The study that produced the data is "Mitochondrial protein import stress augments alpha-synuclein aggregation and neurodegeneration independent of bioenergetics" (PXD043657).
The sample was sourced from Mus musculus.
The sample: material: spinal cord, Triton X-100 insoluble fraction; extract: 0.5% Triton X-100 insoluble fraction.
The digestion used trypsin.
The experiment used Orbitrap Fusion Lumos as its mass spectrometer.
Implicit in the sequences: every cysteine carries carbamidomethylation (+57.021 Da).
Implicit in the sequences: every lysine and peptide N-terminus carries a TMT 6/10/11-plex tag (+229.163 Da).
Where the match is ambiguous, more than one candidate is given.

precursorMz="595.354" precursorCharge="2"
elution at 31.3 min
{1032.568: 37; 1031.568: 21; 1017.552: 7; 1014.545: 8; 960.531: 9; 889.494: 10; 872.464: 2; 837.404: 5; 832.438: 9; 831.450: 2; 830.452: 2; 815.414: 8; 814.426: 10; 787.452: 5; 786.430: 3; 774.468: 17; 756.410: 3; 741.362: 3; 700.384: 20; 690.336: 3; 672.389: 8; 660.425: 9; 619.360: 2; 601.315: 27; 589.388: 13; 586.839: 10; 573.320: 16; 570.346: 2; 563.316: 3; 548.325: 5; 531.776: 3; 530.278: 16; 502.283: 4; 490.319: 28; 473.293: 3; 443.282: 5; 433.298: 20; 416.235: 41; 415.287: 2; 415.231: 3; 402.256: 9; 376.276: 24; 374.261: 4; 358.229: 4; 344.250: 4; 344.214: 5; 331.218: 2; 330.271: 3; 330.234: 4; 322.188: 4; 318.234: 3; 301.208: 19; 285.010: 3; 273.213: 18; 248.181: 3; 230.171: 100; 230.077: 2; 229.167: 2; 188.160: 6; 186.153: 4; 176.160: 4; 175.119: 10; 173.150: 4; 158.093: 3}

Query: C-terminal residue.
Lysine (K).

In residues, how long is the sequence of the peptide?
A total of 7 residues.

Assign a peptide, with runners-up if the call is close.
ADNAVNK
Match probability: 99%
Not ruled out: none found

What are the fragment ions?
230.171	intact tag
416.235	b2
490.319	y2
601.315	b4
376.276	y1
700.384	b5
301.208	b1
273.213	a1
774.468	y5
530.278	b3
573.320	a4
589.388	y3
586.839	prec-17(2+)
814.426	b6
889.494	y6
660.425	y4
672.389	a5
502.283	a3
473.293	y2-17
786.430	a6
872.464	y6-17
230.077	internal DN
Looks chimeric with: ATPAADGK [z=2] - b2 402.256, y2 433.298, y3 548.325, b4 570.346, y4 619.360, b6 756.410, y6 787.452